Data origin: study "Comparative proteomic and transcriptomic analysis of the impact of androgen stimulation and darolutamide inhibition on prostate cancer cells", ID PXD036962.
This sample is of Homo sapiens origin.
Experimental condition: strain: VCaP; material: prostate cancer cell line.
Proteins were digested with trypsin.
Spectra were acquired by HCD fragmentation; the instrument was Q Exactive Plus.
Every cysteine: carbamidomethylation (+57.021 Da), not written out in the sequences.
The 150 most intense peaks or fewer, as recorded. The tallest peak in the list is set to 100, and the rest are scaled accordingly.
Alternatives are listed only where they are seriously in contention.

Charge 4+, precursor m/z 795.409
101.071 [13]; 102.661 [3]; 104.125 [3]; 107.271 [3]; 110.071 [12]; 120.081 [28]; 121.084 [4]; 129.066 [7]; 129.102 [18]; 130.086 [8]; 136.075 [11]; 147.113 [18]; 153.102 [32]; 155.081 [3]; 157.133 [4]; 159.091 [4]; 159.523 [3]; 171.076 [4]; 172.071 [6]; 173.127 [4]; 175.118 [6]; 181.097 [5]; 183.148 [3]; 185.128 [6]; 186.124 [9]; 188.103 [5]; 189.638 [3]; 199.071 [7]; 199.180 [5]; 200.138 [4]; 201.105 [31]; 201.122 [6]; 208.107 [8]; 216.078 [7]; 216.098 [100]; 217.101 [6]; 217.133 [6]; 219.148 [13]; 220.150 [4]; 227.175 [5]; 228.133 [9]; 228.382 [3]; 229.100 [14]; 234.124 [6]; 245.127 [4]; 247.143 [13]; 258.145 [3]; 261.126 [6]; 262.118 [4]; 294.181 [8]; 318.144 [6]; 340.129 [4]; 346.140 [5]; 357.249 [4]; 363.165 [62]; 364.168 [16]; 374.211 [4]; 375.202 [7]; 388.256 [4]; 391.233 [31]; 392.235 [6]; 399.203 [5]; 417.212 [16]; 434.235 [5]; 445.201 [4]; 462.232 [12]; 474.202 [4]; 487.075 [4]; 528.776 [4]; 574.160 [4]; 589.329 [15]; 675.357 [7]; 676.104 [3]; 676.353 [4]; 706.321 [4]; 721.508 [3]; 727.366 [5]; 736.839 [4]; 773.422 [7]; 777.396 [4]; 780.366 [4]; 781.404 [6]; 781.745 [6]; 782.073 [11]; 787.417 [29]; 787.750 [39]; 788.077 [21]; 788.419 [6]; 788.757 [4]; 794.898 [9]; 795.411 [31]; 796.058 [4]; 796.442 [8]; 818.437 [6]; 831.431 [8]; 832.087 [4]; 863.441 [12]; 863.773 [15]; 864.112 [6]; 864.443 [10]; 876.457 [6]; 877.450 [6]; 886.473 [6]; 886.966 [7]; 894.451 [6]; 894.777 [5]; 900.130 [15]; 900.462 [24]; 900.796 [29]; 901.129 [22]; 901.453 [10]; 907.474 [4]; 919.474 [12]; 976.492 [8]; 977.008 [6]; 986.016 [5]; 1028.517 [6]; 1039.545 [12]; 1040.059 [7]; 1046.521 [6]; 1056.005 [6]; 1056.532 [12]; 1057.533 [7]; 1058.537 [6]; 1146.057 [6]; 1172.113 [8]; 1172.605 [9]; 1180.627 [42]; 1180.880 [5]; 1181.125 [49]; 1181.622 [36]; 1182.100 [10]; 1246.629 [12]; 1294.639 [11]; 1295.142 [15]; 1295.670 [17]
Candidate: TNFVQPMPGEGLRPSLPTQAHTTQPTPFK as its M+1 isotope
Reliability: 0.20
Other possibilities: TNFVQ(deam)PMPGEGLRPSLPTQAHTTQPTPFK 0.10; TNFVQPMPGEGLRPSLPTQ(deam)AHTTQPTPFK 0.05; other 0.65
Observed mass: 3177.607 Da (M+1 peak)
What each peak is, taking the likeliest candidate:
* 101.071 = imm(Q)
* 110.071 = imm(H)
* 120.081 = imm(F)
* 121.084 = imm(F) M+1
* 129.102 = y1-H2O
* 130.086 = y1-NH3
* 147.113 = y1
* 155.081 = int. PG
* 173.127 = int. SL-CO
* 188.103 = a2
* 199.071 = b2-NH3
* 200.138 = int. VQ-CO
* 201.105 = int. PM-CO
* 201.122 = int. SL
* 216.098 = b2
* 217.101 = b2 M+1
* 217.133 = int. PF-CO
* 219.148 = int. FV-CO
* 220.150 = int. FV-CO M+1
* 228.133 = int. VQ
* 229.100 = int. PM
* 234.124 = int. NF-CO
* 245.127 = int. PF
* 247.143 = int. FV
* 262.118 = int. NF
* 294.181 = y2
* 346.140 = b3-NH3
* 363.165 = b3
* 364.168 = b3 M+1
* 374.211 = y3-NH3
* 375.202 = int. FVQ
* 391.233 = y3
* 392.235 = y3 M+1
* 434.235 = a4
* 445.201 = b4-NH3
* 462.232 = b4
* 528.776 = y9++
* 589.329 = y5
* 727.366 = y13++
* 787.417 = y22+++
* 787.750 = y22+++ M+1
* 818.437 = y7
* 863.441 = y24+++
* 863.773 = y24+++ M+1
* 864.112 = y24+++ M+2
* 864.443 = y24+++ M+3
* 919.474 = y8
* 1056.532 = y9
* 1057.533 = y9 M+1
* 1058.537 = y9 M+2
* 1172.113 = y22-NH3++
* 1172.605 = y22-NH3++ M+1
* 1180.627 = y22++
* 1181.125 = y22++ M+1
* 1181.622 = y22++ M+2